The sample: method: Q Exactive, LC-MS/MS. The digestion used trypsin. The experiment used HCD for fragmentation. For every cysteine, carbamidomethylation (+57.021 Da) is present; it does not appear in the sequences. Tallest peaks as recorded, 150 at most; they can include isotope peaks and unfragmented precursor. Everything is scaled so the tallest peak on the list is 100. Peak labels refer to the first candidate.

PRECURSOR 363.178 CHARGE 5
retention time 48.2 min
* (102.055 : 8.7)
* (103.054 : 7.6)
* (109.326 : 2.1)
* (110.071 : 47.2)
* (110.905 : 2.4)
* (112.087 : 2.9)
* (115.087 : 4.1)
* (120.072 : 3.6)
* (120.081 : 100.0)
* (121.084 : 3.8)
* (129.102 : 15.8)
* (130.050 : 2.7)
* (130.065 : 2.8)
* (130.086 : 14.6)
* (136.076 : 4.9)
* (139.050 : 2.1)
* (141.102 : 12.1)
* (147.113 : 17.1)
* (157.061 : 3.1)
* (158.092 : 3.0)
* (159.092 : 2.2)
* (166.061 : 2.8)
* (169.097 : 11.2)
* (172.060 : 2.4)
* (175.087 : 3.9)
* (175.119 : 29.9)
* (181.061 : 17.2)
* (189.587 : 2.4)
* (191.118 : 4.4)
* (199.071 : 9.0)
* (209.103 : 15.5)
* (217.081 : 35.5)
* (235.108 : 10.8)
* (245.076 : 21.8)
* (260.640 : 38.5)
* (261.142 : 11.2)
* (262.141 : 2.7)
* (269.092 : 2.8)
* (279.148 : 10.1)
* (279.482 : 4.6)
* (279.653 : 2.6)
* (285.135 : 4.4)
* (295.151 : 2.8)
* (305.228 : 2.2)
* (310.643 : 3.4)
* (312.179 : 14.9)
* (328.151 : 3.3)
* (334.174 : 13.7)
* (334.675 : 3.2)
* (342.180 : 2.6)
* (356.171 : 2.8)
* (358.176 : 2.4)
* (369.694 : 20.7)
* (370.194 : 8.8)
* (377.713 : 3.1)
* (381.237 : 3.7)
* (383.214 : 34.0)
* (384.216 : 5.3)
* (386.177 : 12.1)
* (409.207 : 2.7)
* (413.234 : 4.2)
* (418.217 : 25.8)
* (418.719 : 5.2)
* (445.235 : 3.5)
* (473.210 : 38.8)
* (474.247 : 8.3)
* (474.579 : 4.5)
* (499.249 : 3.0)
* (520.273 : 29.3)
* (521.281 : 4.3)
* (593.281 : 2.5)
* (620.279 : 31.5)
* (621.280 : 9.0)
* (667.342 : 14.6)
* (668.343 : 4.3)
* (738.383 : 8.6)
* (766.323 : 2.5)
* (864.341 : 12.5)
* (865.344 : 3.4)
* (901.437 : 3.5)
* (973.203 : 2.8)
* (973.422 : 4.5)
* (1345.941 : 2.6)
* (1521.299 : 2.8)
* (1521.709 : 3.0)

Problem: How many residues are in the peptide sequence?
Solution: The peptide is 16 residues long.

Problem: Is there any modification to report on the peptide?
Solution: Nope.

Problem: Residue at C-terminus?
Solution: Residue: arginine (R).

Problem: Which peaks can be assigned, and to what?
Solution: y1 = 175.119, y2 = 312.179, y3 = 383.214, y4 = 520.273, y4 2+ = 260.640, y5 = 667.342, y5 2+ = 334.174, y6 = 738.383, y6 2+ = 369.694, y7 2+ = 418.217, y7 3+ = 279.148, y12 3+ = 445.235, y13 3+ = 474.247, b2 = 245.076, b8 = 864.341, y1-NH3 = 158.092, y2-NH3 = 295.151, a2 = 217.081, int PA-CO = 141.102, int PA = 169.097, int HA = 209.103, int FS = 235.108, int FH = 285.135, int AFH = 356.171, int GRGD = 386.177, immonium E = 102.055, immonium H = 110.071, immonium R-NH3 = 112.087, immonium F = 120.081, immonium F iso1 = 121.084, y4 2+ iso1 = 261.142, y7 3+ iso1 = 279.482, y5 2+ iso1 = 334.675, y6 2+ iso1 = 370.194, y3 iso1 = 384.216, y7 2+ iso1 = 418.719, y13 3+ iso1 = 474.579, y4 iso1 = 521.281, y5 iso1 = 668.343, b8 iso1 = 865.344

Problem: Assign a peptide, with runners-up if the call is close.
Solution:
1. DEFSGRGDLPAFHAHR: very high, 99%